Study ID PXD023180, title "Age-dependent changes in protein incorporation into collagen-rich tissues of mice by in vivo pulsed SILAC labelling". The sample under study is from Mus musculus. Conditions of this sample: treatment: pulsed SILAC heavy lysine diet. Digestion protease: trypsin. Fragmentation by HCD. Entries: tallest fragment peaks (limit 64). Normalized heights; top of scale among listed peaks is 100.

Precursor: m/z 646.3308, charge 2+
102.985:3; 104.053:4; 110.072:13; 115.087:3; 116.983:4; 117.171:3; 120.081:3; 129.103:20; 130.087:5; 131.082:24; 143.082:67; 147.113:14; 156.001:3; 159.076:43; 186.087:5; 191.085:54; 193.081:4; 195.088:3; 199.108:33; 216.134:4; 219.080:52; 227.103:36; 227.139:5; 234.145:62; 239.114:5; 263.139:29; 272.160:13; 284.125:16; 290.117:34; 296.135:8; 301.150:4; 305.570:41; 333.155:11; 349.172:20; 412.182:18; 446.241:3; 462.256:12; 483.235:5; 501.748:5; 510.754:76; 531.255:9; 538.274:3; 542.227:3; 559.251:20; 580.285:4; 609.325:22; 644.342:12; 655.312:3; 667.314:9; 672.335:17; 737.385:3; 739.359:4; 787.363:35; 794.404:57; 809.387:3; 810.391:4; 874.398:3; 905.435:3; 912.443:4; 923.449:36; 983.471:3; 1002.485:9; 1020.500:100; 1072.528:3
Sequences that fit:
1) SAIPEGQFIDSK	very strong, 99%
Modified residues: none | Formula: C57H90N14O20 | Calculated mass: 1290.6456 Da | Precursor mass error: +1.1 ppm | Explained intensity: 61% | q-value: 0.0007 | Peptide ends: one end was not made by the enzyme | Residues the ladder does not order: S1-A2
Peaks accounted for: {"1020.500": "y9", "510.754": "y9^2", "234.145": "y2", "794.404": "y7", "159.076": "b2", "923.449": "y8", "227.103": "internal-PE", "199.108": "internal-PE-CO", "131.082": "a2", "609.325": "y5", "559.251": "internal-PEGQF", "129.103": "y1-H2O", "349.172": "y3", "412.182": "internal-PEGQ", "672.335": "internal-PEGQFI", "284.125": "internal-PEG", "147.113": "y1", "272.160": "b3", "462.256": "y4", "333.155": "internal-GQF", "1002.485": "y9-H2O", "501.748": "y9-H2O^2", "186.087": "internal-GQ", "130.087": "y1-NH3", "216.134": "y2-H2O", "905.435": "y8-H2O", "446.241": "internal-GQFI", "737.385": "y6", "120.081": "immonium F"}